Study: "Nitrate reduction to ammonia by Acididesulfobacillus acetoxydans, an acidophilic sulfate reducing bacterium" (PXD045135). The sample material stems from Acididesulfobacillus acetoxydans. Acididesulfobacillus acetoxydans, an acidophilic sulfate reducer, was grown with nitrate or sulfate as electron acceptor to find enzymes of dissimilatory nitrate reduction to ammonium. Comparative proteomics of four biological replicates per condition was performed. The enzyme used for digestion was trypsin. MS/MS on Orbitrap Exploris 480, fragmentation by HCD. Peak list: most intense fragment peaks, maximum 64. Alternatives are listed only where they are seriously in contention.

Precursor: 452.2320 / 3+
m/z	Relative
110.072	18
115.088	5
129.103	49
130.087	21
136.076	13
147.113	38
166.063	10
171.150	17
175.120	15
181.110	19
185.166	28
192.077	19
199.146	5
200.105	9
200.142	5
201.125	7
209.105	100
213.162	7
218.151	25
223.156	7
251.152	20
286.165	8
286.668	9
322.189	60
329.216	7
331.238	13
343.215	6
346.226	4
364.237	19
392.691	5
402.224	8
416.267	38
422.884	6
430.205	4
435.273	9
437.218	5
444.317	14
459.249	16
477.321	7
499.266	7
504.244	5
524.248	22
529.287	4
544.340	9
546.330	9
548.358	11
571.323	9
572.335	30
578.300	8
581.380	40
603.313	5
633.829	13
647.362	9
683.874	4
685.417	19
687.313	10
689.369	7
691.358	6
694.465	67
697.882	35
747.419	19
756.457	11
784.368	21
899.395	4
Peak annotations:
- imm(Y), 136.076
- y1, 175.120
- b2, 200.105
- b5(2+), 286.165
- y2, 322.189
- y6(2+), 392.691
- y3, 437.218
- y4, 524.248
- b5, 571.323
- y9(2+), 578.300
- y5, 687.313
- y6, 784.368
- y7, 899.395
Putative IDs:
1. AQKKDPYSDFR [0.99]
Monoisotopic mass: 1353.6677 Da
Intensity explained: 18%
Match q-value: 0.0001
Protein match: Cro/C1-type HTH domain protein (DEACI_0087, A0A8S0Y1G7)
Protein positions: 78-88
Organism: Acididesulfobacillus acetoxydans
Precursor neutral mass: 1353.674 Da
Residues whose order the peaks leave open: A1-Q2
Another precursor seems to contribute: AHIHLLAK (2+), giving y1 147.113, b2 209.105, y2 218.151, y3 331.238, y4 444.317, b4 459.249, b5 572.335, y5 581.380, b6 685.417, y6 694.465, b7 756.457